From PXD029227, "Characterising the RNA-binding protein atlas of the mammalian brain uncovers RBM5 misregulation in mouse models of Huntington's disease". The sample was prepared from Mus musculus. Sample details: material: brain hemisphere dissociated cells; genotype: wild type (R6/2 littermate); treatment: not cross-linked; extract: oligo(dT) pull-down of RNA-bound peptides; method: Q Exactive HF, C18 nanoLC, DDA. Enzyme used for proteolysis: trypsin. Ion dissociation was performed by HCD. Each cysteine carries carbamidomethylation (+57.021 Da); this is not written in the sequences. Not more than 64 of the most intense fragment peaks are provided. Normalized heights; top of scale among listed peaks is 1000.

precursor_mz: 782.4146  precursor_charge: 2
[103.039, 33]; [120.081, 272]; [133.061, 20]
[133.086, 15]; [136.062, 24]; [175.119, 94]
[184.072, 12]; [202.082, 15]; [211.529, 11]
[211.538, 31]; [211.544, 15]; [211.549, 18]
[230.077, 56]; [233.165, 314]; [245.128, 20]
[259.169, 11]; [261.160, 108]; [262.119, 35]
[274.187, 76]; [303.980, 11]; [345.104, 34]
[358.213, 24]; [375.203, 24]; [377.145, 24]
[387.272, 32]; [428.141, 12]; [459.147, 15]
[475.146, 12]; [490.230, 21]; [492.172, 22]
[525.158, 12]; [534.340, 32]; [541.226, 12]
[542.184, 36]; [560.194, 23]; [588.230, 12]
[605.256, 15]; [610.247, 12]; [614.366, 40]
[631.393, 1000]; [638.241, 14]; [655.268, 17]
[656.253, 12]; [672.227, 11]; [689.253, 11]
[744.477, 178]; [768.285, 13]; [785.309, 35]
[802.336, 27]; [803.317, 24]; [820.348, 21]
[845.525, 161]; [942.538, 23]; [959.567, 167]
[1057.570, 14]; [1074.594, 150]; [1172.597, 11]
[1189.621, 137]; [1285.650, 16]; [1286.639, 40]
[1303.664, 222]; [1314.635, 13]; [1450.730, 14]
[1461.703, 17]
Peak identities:
175.119: y1
274.187: y2
387.272: y3
534.340: y4
631.393: y5
744.477: y6
845.525: y7
959.567: y8
1074.594: y9
1189.621: y10
1303.664: y11
1450.730: y12
261.160: b2
375.203: b3
490.230: b4
605.256: b5
820.348: b7
614.366: y5-NH3
942.538: y8-NH3
1057.570: y9-NH3
1172.597: y10-NH3
1285.650: y11-H2O
1286.639: y11-NH3
588.230: b5-NH3
802.336: b7-H2O
803.317: b7-NH3
233.165: a2
202.082: internal ND-CO
230.077: internal ND
245.128: internal PF
262.119: internal FN
345.104: internal NDD
358.213: internal IPF
377.145: internal FND
459.147: internal NDDN
492.172: internal FNDD
120.081: immonium F
Potential peptides:
  LFNDDNTIPFIVR, 0.99
Mods: none
Theoretical neutral mass: 1562.8093 Da
Backbone bonds with an ion: 12 of 12
Organism: Mus musculus
Measured neutral mass: 1562.815 Da